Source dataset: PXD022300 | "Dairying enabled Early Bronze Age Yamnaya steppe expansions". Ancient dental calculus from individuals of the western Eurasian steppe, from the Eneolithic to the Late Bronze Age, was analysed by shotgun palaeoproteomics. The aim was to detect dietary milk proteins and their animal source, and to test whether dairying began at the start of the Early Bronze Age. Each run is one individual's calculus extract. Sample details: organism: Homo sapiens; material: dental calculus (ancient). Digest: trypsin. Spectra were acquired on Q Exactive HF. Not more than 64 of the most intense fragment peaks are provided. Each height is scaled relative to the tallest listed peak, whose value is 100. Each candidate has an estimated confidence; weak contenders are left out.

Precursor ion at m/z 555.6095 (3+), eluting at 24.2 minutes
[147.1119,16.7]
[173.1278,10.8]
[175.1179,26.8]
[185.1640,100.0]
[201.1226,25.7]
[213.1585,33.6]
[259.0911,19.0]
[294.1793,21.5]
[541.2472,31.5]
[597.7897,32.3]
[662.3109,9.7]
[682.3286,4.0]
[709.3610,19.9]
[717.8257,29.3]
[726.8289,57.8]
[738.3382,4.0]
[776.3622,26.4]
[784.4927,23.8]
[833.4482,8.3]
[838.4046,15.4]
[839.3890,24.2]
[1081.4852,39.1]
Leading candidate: IVEELGGEQ(+0.98)GADRYK
P(correct): 0.98
Close rivals: nothing close
Theoretical neutral mass: 1663.8053 Da | Cleavages seen: 8 of 14 | Measured neutral mass: 1663.807 Da | Order taken from the database: G6-E8, G10-Y14
Identified fragments: 147.1119 -> y1; 185.1640 -> a2; 213.1585 -> b2; 259.0911 -> internal-EE; 541.2472 -> y10 2+; 597.7897 -> y11 2+; 662.3109 -> y12 2+; 709.3610 -> y6; 717.8257 -> y13-H2O 2+; 726.8289 -> y13 2+; 776.3622 -> y14 2+; 838.4046 -> y7; 1081.4852 -> y10